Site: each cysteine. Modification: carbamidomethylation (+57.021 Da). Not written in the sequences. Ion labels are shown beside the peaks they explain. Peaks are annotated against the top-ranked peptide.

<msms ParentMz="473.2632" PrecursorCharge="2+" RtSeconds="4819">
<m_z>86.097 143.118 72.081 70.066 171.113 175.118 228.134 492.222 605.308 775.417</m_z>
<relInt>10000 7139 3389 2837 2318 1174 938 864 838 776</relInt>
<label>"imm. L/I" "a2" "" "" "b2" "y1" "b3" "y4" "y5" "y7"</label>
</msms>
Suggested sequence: GLGLLDMAR
P(correct): 0.99
PTMs: none | Calculated mass: 944.5113 Da | Error: +0.5 ppm | Explained intensity: 79% | Backbone bonds with an ion: 5 of 8 | Neutral mass: 944.512 Da

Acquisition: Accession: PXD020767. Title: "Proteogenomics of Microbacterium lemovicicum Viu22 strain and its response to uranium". Sample species: Microbacterium sp. LEw-1055. The sample: strain: Viu22. Enzymatic digestion was performed using trypsin. Data acquired on Q Exactive HF.